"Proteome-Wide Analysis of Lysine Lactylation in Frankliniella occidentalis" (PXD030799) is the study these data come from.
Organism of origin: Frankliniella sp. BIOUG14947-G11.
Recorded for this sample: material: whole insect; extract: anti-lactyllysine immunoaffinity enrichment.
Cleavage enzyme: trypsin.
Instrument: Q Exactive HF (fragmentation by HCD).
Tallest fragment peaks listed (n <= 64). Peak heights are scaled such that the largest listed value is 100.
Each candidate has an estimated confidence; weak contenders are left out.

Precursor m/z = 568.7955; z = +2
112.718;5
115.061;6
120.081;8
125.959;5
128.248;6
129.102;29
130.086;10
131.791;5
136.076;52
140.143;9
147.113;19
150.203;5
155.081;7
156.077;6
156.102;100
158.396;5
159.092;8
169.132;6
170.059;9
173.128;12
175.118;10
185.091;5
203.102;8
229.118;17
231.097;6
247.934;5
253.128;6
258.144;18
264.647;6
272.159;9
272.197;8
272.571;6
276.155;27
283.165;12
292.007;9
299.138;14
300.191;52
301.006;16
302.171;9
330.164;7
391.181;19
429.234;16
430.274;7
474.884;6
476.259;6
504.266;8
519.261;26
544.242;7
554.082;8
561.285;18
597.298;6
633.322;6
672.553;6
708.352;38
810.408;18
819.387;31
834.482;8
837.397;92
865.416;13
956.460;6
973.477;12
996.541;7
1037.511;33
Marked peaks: Imm-F (120.081) | y1-H2O (129.102) | y1-NH3 (130.086) | y1 (147.113) | internal-ID (229.118) | y2-H2O (258.144) | a2 (272.197) | y2 (276.155) | b2-NH3 (283.165) | b2 (300.191) | internal-K[Lactyl]E-CO (302.171) | internal-K[Lactyl]E (330.164) | y3 (391.181) | b3 (429.234) | y4 (504.266) | y8²⁺ (519.261) | y5 (561.285) | b5 (633.322) | y6 (708.352) | y7-H2O (819.387) | y7 (837.397) | y8 (1037.511)
Interpretation: VK[Lactyl]EFGIDEK (0.90)
Molecular formula: C51H81N11O18; Bonds covered: 8 of 8; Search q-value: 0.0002; Neutral mass: 1135.576 Da